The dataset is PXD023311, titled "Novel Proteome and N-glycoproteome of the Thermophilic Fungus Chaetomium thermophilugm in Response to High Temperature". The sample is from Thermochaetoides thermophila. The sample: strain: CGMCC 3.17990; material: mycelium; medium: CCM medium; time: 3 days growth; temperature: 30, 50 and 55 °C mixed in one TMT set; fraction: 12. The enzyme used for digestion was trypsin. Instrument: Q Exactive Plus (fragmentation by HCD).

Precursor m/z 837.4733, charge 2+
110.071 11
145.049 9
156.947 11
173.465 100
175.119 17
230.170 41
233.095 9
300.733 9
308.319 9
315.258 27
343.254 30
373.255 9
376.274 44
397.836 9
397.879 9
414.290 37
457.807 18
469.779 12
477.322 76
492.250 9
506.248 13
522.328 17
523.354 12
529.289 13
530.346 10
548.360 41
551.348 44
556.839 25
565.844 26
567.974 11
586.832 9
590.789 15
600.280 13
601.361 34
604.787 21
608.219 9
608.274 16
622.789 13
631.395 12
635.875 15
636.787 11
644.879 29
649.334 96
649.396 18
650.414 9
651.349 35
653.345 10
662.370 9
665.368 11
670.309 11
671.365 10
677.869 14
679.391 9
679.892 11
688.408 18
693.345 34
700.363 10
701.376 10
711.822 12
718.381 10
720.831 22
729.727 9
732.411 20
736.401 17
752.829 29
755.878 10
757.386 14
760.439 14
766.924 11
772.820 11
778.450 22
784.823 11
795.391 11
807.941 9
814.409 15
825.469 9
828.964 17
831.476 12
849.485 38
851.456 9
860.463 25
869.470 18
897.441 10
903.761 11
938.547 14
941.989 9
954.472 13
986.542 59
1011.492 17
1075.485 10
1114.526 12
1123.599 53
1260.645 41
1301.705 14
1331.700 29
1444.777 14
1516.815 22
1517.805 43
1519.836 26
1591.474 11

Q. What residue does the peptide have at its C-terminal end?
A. Arginine (R).

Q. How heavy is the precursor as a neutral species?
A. In daltons, 1672.932, from (m/z − 1.00728) × 2.

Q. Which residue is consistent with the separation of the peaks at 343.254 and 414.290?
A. The gap comes to 71.036. The residue that fits is alanine (A), residue mass 71.037.

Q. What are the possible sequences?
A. [TMT6plex]-IAHHHLAYEVVR (0.99)

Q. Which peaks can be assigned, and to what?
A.
175.119,y1
373.255,y3
665.368,y5
736.401,y6
849.485,y7
986.542,y8
1123.599,y9
1260.645,y10
1331.700,y11
343.254,b1
414.290,b2
551.348,b3
688.408,b4
825.469,b5
938.547,b6
469.779,b6^2+
586.832,b8^2+
1301.705,b9
651.349,b9^2+
718.381,y6-18
831.476,y7-18
315.258,a1
523.354,a3
828.964,precursor-17^2+
110.071,imm H
230.170,tag ion

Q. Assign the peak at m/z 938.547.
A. The peak at m/z 938.547 belongs to b6, i.e. the first 6 residues (IAHHHL), charge 1+.

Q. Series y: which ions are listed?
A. y1, y3, y5, y6, y7, y8, y9, y10 and y11.